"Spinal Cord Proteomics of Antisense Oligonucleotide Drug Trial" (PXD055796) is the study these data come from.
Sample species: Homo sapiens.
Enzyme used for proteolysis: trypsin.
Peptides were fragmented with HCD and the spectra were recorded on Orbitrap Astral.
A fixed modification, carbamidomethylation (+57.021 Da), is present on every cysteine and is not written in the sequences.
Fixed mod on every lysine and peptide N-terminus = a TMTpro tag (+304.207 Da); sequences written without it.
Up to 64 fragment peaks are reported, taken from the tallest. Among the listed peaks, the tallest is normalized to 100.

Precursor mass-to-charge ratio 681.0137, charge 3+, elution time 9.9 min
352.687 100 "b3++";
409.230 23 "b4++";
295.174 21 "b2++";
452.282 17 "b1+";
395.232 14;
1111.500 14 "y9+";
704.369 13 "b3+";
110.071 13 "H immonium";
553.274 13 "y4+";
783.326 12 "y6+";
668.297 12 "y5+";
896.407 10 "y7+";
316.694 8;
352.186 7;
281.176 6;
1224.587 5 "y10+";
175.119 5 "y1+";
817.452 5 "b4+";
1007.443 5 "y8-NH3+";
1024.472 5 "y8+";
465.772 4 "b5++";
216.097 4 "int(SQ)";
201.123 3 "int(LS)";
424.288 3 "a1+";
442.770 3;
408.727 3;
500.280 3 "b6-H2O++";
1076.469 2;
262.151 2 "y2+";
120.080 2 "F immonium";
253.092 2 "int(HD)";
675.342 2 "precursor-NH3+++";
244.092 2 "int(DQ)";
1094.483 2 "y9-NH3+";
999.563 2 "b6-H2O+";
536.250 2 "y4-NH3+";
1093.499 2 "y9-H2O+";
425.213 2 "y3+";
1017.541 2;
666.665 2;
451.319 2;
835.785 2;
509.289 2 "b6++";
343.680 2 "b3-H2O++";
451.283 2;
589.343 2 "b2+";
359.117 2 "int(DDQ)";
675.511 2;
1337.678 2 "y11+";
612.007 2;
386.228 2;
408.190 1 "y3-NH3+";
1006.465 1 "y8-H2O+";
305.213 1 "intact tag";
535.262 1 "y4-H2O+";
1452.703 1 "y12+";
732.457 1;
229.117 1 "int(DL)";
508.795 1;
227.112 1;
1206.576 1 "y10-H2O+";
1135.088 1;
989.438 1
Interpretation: FHDLLSQLDDQYSR [secure]
Formula: C84[13C]7H138N22[15N]2O29
Theoretical neutral mass: 2040.0237 Da
Mass error: -2.2 ppm
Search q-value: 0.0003
Source protein: Signal transducer and activator of transcription 1-alpha/beta (STAT1, P42224)
Residues: 57-70
Protein's organism: Homo sapiens
Stretches of unproven order: none